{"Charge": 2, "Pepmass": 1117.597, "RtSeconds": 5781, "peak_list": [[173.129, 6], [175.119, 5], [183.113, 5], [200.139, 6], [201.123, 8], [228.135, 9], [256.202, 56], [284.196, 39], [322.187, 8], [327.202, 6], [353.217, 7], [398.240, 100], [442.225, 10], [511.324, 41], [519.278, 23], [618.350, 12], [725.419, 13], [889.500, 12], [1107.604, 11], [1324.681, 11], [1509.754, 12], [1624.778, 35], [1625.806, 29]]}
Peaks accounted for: 519.278 [y5+]; 618.350 [y6+]; 889.500 [y9+]; 1107.604 [y11+]; 1509.754 [y14+]; 1624.778 [y15+]; 284.196 [b2+]; 398.240 [b3+]; 511.324 [b4+]; 725.419 [b6+]; 256.202 [a2+]; 173.129 [int. TV-CO]; 183.113 [int. TV-H2O]; 200.139 [int. IN-CO]; 201.123 [int. TV]; 228.135 [int. IN]; 327.202 [int. NLV]
Call: (cam)-LINLVDWSEAFATVVTAAEK (0.40); or other (0.60)

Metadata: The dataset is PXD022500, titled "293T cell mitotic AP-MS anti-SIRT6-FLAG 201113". The sample was taken from Homo sapiens. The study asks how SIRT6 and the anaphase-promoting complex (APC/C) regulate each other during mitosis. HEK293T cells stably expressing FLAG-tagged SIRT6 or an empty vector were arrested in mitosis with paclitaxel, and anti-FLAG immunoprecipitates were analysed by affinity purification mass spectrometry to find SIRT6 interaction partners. Experimental condition: strain: HEK293T; material: cells; treatment: paclitaxel (mitotic arrest); time: mitosis; medium: DMEM with 10% fetal bovine serum; extract: anti-FLAG immunoprecipitation, in-gel digest. Digestion: trypsin. Spectra were acquired by HCD fragmentation; the instrument was Q Exactive HF.